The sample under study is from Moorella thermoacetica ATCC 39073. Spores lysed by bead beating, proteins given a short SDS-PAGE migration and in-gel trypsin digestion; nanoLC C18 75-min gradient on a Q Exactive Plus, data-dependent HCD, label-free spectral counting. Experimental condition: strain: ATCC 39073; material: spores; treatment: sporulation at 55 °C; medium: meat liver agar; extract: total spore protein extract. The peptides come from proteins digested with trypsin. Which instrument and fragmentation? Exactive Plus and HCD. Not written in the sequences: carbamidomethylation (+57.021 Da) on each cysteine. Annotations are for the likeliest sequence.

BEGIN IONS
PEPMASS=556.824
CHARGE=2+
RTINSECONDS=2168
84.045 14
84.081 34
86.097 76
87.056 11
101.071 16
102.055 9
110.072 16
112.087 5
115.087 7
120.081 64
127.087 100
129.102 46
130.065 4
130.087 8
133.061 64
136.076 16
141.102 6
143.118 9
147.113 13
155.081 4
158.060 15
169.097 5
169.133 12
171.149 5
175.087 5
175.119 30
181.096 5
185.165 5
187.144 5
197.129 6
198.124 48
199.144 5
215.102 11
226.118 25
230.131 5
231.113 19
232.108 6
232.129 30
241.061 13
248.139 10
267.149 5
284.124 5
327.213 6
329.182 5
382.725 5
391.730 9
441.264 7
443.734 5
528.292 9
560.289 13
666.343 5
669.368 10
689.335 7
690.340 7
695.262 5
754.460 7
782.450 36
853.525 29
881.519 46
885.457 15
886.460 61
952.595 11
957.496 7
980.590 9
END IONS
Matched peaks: 133.061: y1+ +N, 232.129: y2+ +V, 327.213: b3+ +GIR, 669.368: b7+, 782.450: b8+ +L, 391.730: b8++, 881.519: b9+ +V, 441.264: b9++, 980.590: b10+ +V, 215.102: y2-NH3+, 382.725: b8-H2O++, 143.118: a2+, 754.460: a8+, 853.525: a9+, 952.595: a10+, 86.097: imm. L/I, 87.056: imm. N, 112.087: imm. R-NH3
Hits:
1. GIRPGSTLVVN, 99%
Molecular formula: C48H85N15O15
Theoretical neutral mass: 1111.6350 Da
Intensity explained: 34%
Backbone bonds with an ion: 5 of 10
Specificity: one end was not made by the enzyme
Residues whose order the peaks leave open: G1-R3, P4-T7